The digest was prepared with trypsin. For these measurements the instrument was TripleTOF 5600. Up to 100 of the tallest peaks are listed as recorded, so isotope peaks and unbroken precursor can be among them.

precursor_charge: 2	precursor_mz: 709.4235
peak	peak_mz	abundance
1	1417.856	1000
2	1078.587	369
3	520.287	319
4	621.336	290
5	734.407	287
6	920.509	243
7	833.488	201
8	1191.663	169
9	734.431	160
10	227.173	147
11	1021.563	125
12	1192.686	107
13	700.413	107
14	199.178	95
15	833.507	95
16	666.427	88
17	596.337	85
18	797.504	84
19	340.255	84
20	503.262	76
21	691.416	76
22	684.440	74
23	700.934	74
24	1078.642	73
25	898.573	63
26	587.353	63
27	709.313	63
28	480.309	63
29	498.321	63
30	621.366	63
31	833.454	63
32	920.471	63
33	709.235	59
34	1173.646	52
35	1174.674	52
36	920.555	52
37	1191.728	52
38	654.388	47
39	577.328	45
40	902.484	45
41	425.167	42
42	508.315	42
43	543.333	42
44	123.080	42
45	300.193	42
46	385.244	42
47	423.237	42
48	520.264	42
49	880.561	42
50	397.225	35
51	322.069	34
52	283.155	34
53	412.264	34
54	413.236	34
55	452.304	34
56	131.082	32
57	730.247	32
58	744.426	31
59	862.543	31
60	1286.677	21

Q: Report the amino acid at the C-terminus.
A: The residue is arginine (R).

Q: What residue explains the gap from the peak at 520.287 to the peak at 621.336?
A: With a residue mass of 101.048, threonine (T) matches the gap of 101.049.

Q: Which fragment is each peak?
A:
423.237 y3
520.287 y4
621.336 y5
734.431 y6
833.488 y7
920.509 y8
1021.563 y9
1078.587 y10
1191.663 y11
596.337 y11++
227.173 b2
340.255 b3
498.321 b5
684.440 b7
797.504 b8
898.573 b9
503.262 y4-NH3
1173.646 y11-H2O
480.309 b5-H2O
666.427 b7-H2O
880.561 b9-H2O
1078.642 b11-H2O
199.178 a2
700.413 parent-H2O++
300.193 int. SVL
385.244 int. LLGT
413.236 int. LTPT

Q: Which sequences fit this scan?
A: LLLGTSVLTPTFR
Chance of being right: 99%

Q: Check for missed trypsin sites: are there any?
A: No.

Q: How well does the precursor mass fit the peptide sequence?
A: -1.1 ppm, based on a calculated m/z of 709.4243.